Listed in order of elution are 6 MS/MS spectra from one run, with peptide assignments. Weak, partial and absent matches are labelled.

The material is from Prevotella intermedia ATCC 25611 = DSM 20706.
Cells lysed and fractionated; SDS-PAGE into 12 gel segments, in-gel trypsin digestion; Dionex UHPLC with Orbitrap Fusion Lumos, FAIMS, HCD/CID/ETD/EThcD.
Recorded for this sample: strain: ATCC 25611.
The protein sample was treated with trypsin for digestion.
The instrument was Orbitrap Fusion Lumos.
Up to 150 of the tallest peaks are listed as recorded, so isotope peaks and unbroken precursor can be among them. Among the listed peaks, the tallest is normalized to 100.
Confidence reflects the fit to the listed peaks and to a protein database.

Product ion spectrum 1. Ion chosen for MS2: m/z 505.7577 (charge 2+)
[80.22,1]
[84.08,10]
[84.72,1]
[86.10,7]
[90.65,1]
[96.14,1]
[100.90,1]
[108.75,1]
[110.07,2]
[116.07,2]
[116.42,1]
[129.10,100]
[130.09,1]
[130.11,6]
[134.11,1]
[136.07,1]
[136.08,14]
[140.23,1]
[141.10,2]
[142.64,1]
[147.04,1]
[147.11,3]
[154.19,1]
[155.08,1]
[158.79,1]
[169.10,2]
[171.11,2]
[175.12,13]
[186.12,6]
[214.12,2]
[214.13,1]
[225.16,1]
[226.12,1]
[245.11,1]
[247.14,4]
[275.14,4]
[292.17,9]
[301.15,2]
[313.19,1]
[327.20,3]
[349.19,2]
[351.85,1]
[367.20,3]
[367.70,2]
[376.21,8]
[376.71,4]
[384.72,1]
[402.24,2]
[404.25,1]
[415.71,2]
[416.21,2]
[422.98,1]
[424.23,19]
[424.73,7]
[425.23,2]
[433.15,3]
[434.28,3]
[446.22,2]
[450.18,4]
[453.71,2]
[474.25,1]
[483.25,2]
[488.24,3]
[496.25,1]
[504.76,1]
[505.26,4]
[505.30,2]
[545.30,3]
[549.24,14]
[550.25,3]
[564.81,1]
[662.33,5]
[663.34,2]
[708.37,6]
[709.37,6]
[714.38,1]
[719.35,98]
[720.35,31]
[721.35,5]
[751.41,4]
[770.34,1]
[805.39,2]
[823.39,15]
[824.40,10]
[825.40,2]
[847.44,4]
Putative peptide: YKGIVC[+57.0215]DR - 99%
Monoisotopic mass: 1009.5015 Da
Source protein: DNA-directed RNA polymerase subunit beta' (rpoC, A0A2G9IHY2)
Residues: 76-83
Fragment assignments: 175.12 = y1, 450.18 = y3, 549.24 = y4, 662.33 = y5, 719.35 = y6, 847.44 = y7, 424.23 = y7²⁺, 292.17 = b2, 349.19 = b3, 433.15 = y3-NH3, 415.71 = y7-NH3²⁺, 275.14 = b2-NH3, 171.11 = GI internal, 186.12 = KG internal, 84.08 = imm(K-NH3), 86.10 = imm(L/I), 136.08 = imm(Y), 416.21 = y7-NH3²⁺+i, 424.73 = y7²⁺+i, 425.23 = y7²⁺+2i, 550.25 = y4+i, 663.34 = y5+i, 720.35 = y6+i, 721.35 = y6+2i

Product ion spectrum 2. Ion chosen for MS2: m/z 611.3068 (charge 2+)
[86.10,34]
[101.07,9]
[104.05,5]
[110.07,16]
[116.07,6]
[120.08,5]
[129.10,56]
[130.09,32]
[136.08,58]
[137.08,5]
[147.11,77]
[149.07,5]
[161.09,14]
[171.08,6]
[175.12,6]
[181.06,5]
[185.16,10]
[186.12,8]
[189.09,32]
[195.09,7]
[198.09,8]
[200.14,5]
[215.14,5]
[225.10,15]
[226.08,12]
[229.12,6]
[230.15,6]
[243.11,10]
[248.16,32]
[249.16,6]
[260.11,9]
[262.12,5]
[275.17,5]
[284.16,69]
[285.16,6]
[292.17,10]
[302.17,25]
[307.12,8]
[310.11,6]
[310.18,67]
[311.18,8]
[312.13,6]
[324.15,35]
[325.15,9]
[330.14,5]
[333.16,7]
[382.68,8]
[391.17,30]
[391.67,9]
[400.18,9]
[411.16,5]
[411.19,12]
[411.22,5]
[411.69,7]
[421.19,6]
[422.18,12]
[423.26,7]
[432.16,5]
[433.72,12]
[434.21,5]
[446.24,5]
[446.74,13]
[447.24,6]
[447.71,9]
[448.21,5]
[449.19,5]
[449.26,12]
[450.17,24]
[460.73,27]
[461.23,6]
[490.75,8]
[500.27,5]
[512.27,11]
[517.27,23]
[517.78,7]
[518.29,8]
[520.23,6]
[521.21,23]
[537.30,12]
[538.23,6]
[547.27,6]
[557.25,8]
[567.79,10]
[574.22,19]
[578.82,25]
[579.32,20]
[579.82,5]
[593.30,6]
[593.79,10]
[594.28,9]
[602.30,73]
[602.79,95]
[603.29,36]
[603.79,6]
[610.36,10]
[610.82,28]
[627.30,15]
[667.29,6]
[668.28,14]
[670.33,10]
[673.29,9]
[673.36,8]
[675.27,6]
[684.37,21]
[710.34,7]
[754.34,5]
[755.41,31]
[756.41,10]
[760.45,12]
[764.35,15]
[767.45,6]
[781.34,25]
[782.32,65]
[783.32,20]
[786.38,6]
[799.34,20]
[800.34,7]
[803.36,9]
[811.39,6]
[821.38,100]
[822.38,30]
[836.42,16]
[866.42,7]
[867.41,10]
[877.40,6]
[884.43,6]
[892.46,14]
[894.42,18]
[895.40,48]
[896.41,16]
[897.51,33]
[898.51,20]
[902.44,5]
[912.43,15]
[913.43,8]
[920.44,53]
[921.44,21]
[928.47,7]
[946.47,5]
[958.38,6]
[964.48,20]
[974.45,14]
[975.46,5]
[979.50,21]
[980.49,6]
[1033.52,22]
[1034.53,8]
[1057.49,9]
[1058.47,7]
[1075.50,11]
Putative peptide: QNSHAFNIYK - 90%
Monoisotopic mass: 1220.5938 Da
Source protein: CTP synthase (pyrG, A0A2A6EDT4)
Residues: 443-452
Fragment assignments: 147.11 = y1, 310.18 = y2, 423.26 = y3, 537.30 = y4, 684.37 = y5, 755.41 = y6, 892.46 = y7, 446.74 = y7²⁺, 979.50 = y8, 547.27 = y9²⁺, 243.11 = b2, 330.14 = b3, 538.23 = b5, 799.34 = b7, 400.18 = b7²⁺, 912.43 = b8, 1075.50 = b9, 129.10 = y1-H2O, 130.09 = y1-NH3, 292.17 = y2-H2O, 225.10 = b2-H2O, 226.08 = b2-NH3, 312.13 = b3-H2O, 449.19 = b4-H2O, 450.17 = b4-NH3, 520.23 = b5-H2O, 521.21 = b5-NH3, 667.29 = b6-H2O, 668.28 = b6-NH3, 781.34 = b7-H2O, 782.32 = b7-NH3, 391.17 = b7-H2O²⁺, 894.42 = b8-H2O, 895.40 = b8-NH3, 447.71 = b8-H2O²⁺, 448.21 = b8-NH3²⁺, 1057.49 = b9-H2O, 1058.47 = b9-NH3, 101.07 = a1, 884.43 = a8, 602.30 = precursor-H2O²⁺, 602.79 = precursor-NH3²⁺, 262.12 = FN internal, 333.16 = AFN internal, 446.24 = AFNI internal, 86.10 = imm(L/I), 110.07 = imm(H), 120.08 = imm(F), 136.08 = imm(Y), 137.08 = imm(Y)+i, 311.18 = y2+i, 447.24 = y7²⁺+i, 603.29 = precursor-NH3²⁺+i, 603.79 = precursor-NH3²⁺+2i, 756.41 = y6+i, 783.32 = b7-NH3+i, 800.34 = b7+i, 896.41 = b8-NH3+i, 913.43 = b8+i, 980.49 = y8+i

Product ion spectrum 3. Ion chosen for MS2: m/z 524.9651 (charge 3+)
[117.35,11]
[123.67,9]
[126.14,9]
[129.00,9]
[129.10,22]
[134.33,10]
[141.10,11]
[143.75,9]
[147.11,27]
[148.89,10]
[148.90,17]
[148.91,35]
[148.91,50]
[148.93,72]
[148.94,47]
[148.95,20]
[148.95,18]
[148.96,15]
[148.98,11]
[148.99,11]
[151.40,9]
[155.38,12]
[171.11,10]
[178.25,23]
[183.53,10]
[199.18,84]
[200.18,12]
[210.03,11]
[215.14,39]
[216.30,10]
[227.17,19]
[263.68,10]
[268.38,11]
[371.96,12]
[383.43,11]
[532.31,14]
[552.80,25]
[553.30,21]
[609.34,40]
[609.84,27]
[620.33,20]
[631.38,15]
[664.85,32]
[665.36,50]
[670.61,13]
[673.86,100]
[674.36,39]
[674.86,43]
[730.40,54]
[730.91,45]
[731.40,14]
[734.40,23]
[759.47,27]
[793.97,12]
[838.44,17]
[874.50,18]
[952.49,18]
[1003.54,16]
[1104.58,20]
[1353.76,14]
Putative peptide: LLELTEDKVSQGIK - 99%
Monoisotopic mass: 1571.8770 Da
Source protein: DNA-directed RNA polymerase subunit beta (rpoB, A0A2D3LHQ5)
Residues: 939-952
Fragment assignments: 147.11 = y1, 532.31 = y5, 631.38 = y6, 759.47 = y7, 874.50 = y8, 1003.54 = y9, 1104.58 = y10, 552.80 = y10²⁺, 609.34 = y11²⁺, 673.86 = y12²⁺, 730.40 = y13²⁺, 227.17 = b2, 129.10 = y1-H2O, 664.85 = y12-H2O²⁺, 620.33 = b11-NH3²⁺, 199.18 = a2, 171.11 = GI internal, 215.14 = LT internal, 200.18 = a2+i, 553.30 = y10²⁺+i, 609.84 = y11²⁺+i, 665.36 = y12-H2O²⁺+i, 674.36 = y12²⁺+i, 674.86 = y12²⁺+2i, 730.91 = y13²⁺+i, 731.40 = y13²⁺+2i

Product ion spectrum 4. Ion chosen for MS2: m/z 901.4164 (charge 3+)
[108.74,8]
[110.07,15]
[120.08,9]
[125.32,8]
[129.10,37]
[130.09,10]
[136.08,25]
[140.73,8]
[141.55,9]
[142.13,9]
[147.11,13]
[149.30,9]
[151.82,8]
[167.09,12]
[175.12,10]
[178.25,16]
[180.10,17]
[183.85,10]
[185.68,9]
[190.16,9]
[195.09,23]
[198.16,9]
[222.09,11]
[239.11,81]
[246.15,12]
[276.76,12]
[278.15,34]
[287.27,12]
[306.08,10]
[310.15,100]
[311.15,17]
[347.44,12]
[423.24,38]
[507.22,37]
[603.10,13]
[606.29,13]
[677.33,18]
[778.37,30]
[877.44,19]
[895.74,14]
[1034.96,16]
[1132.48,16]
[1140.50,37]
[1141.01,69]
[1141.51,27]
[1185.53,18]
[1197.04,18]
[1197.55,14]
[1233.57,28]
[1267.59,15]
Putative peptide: THALPDEQADKNDNEFVTAVNDMK - 90%
Monoisotopic mass: 2701.2290 Da
Source protein: Lon protease (lon, A0A2M8TTH5)
Residues: 136-159
Fragment assignments: 147.11 = y1, 278.15 = y2, 507.22 = y4, 606.29 = y5, 677.33 = y6, 778.37 = y7, 877.44 = y8, 1267.59 = y11, 1140.50 = y20²⁺, 1197.04 = y21²⁺, 239.11 = b2, 310.15 = b3, 423.24 = b4, 129.10 = y1-H2O, 130.09 = y1-NH3, 895.74 = precursor-NH3³⁺, 110.07 = imm(H), 120.08 = imm(F), 311.15 = b3+i, 1141.01 = y20²⁺+i, 1141.51 = y20²⁺+2i

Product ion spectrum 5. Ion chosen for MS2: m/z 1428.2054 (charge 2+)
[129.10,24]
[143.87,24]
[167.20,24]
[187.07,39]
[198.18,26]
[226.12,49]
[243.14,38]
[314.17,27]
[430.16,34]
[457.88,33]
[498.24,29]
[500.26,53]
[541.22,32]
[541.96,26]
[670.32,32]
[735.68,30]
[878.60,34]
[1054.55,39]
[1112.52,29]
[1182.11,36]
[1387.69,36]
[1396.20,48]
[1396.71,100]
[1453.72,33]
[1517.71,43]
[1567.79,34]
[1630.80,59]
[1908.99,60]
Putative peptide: DAENKPVEGTAILGQVDILNM[+15.9949]MPNNR - 35% / DAENKPVEGTAILGQVDILNMM[+15.9949]PNNR - 25%
Positional isomers that this scan does not fully resolve.
Fragment assignments under the best match: 500.26 = y4, 1517.71 = y13, 1630.80 = y14, 187.07 = b2, 430.16 = b4, 1112.52 = b11, 1054.55 = y9-CH4SO, 1396.71 = y12-CH4SO, 1453.72 = y13-CH4SO, 1908.99 = y18-CH4SO, 541.22 = b5-NH3, 1396.20 = precursor-CH4SO²⁺

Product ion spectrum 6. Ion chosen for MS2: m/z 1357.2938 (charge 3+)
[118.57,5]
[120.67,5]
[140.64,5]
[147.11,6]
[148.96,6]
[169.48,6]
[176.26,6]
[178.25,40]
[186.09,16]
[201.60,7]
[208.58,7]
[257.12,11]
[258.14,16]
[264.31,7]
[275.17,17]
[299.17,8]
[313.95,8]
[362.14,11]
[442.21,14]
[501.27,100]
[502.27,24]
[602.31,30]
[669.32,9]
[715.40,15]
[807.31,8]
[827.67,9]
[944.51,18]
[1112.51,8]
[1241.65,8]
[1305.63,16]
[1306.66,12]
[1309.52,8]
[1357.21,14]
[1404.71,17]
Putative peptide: NAAGQPTGEGQVFM[+15.9949]NYDNTNELGQIVDM[+15.9949]VTQLTPEQK - 90%
Monoisotopic mass: 4068.8681 Da
Source protein: Biopolymer transporter ExbD (CTM46_04295, A0A2D3LJF0)
Residues: 69-105
Fragment assignments: 147.11 = y1, 275.17 = y2, 501.27 = y4, 602.31 = y5, 715.40 = y6, 944.51 = y8, 1305.63 = y11, 1404.71 = y12, 186.09 = b2, 257.12 = b3, 442.21 = b5, 258.14 = y2-NH3, 299.17 = LGQ internal, 362.14 = VDM[+15.9949] internal, 502.27 = y4+i